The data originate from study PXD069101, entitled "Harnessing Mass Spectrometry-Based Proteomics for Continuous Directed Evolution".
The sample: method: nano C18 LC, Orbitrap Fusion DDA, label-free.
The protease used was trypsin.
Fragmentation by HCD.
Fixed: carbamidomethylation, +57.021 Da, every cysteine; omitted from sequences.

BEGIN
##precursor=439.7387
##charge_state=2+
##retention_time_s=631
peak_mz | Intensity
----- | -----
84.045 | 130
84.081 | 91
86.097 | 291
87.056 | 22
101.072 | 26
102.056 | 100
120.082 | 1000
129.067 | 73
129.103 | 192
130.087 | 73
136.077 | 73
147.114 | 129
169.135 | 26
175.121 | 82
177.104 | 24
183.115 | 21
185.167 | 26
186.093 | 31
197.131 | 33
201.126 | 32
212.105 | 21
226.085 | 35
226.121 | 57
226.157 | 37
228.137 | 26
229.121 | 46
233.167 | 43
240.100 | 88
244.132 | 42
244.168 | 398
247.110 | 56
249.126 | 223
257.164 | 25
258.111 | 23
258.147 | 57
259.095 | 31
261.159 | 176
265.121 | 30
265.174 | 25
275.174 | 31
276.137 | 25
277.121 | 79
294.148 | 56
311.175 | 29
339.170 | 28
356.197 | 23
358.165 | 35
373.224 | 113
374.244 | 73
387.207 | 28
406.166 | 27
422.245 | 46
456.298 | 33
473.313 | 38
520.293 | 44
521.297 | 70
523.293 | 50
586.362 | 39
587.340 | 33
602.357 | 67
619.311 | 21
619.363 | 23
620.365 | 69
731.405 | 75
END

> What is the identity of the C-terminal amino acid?
Lysine, i.e. K.

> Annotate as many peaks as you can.
84.045 -> imm. E-H2O, 84.081 -> imm. K-NH3, 86.097 -> imm. L/I, 87.056 -> imm. N, 102.056 -> imm. E, 120.082 -> imm. F, 129.103 -> y1-H2O, 130.087 -> y1-NH3, 147.114 -> y1, 201.126 -> int. EV-CO, 228.137 -> int. IN, 229.121 -> int. EV, 244.132 -> y2-NH3, 249.126 -> a2, 259.095 -> int. EE, 261.159 -> y2, 277.121 -> b2, 358.165 -> int. EEV, 374.244 -> y3, 406.166 -> b3, 473.313 -> y4, 602.357 -> y5, 731.405 -> y6

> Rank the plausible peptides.
FEEVINK 99%

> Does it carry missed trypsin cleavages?
None present.

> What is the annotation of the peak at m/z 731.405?
The identity of the m/z 731.405 peak is y6: the last 6 residues (EEVINK), charge 1+.

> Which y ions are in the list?
y1, y2, y3, y4, y5 and y6.